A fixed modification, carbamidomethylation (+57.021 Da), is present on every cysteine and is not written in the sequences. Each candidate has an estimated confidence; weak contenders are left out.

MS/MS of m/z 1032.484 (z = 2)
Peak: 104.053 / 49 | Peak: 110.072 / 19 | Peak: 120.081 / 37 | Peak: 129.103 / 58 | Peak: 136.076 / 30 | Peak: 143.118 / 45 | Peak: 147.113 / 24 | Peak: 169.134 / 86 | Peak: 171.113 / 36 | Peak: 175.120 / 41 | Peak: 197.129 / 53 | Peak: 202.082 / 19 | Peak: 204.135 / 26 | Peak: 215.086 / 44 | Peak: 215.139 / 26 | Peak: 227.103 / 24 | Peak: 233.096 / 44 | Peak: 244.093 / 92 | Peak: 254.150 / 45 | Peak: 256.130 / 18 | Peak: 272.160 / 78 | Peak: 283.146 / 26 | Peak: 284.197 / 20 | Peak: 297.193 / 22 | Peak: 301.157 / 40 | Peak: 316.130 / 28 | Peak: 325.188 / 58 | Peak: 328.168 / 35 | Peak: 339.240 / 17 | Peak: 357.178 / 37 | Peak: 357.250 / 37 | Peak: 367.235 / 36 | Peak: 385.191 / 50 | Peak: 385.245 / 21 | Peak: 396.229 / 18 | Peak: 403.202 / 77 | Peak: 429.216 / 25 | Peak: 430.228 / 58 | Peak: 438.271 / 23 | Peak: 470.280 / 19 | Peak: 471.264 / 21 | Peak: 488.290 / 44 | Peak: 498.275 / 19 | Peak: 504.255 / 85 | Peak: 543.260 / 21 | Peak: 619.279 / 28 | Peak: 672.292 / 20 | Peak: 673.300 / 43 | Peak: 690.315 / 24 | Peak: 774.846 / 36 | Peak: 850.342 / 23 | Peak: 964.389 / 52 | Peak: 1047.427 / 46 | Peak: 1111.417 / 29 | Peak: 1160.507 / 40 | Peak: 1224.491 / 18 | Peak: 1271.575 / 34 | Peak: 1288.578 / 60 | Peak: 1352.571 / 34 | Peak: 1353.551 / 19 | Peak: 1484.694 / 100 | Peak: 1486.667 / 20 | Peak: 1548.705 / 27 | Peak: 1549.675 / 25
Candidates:
- MTLGLPVGAIM(ox)NCADNSGAR, 99%
Modifications: oxidation on M11; Chemical formula: C83H142N26O29S3; Calculated mass: 2062.9598 Da; Bond coverage: 12 of 19; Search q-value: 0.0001; Observed mass: 2062.953 Da; Stretches of unproven order: M1-T2, L3-G4, P6-V7, G8-A9, N16-A19
Matched peaks:
175.120 → y1
504.255 → y5
619.279 → y6
690.315 → y7
850.342 → y8
964.389 → y9
1111.417 → y10
1224.491 → y11
1352.571 → y13
1548.705 → y15
774.846 → y15(2+)
233.096 → b2
403.202 → b4
673.300 → y7-NH3
1047.427 → y10-CH4SO
1160.507 → y11-CH4SO
1484.694 → y15-CH4SO
215.086 → b2-H2O
328.168 → b3-H2O
385.191 → b4-H2O
498.275 → b5-H2O
254.150 → int PVG
272.160 → int TLG
284.197 → int LGL
325.188 → int PVGA
367.235 → int GLPV
385.245 → int TLGL
438.271 → int PVGAI
104.053 → imm. M

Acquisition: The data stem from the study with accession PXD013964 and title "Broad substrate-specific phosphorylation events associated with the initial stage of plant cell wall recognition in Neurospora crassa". Organism(s): Neurospora crassa. Sample details: strain: FGSC 2489; genotype: wild type; medium: Vogel's salts, pre-grown on 2% sucrose; treatment: cellobiose; dose: 0.5%; time: 2 minute. The peptides come from proteins digested with trypsin. The peptides were measured on Q Exactive.